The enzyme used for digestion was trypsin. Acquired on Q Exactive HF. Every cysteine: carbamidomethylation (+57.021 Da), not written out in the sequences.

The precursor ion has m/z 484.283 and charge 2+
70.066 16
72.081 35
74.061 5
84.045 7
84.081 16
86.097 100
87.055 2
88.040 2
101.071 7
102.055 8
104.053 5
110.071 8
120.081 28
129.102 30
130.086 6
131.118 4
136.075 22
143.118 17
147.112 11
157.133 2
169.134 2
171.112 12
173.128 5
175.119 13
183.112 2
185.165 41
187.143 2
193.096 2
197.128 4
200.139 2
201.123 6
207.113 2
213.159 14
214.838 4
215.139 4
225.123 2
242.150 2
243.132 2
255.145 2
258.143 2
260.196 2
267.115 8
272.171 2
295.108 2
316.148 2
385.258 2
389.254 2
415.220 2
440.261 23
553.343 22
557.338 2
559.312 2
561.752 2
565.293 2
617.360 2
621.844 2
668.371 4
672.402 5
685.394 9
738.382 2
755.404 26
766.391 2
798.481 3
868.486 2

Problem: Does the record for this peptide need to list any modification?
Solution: None.

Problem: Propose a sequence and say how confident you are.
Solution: VLSDLPAPR (confidence 99%)

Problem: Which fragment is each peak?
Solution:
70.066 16 imm. P
72.081 35 imm. V
74.061 5 ?
84.045 7 ?
84.081 16 ?
86.097 100 imm. L/I
87.055 2 ?
88.040 2 imm. D
101.071 7 ?
102.055 8 ?
104.053 5 ?
110.071 8 ?
120.081 28 ?
129.102 30 ?
130.086 6 ?
131.118 4 ?
136.075 22 ?
143.118 17 ?
147.112 11 ?
157.133 2 ?
169.134 2 ?
171.112 12 ?
173.128 5 int LS-CO
175.119 13 y(1)
183.112 2 int LS-H2O
185.165 41 a(2)
187.143 2 ?
193.096 2 ?
197.128 4 ?
200.139 2 ?
201.123 6 int LS
207.113 2 ?
213.159 14 b(2)
214.838 4 ?
215.139 4 ?
225.123 2 ?
242.150 2 ?
243.132 2 ?
255.145 2 y(2)-NH3
258.143 2 ?
260.196 2 ?
267.115 8 ?
272.171 2 y(2)
295.108 2 ?
316.148 2 int LSD
385.258 2 ?
389.254 2 ?
415.220 2 b(4)
440.261 23 y(4)
553.343 22 y(5)
557.338 2 ?
559.312 2 ?
561.752 2 ?
565.293 2 ?
617.360 2 ?
621.844 2 ?
668.371 4 y(6)
672.402 5 ?
685.394 9 ?
738.382 2 y(7)-NH3
755.404 26 y(7)
766.391 2 ?
798.481 3 ?
868.486 2 y(8)

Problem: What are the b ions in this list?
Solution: b2 and b4.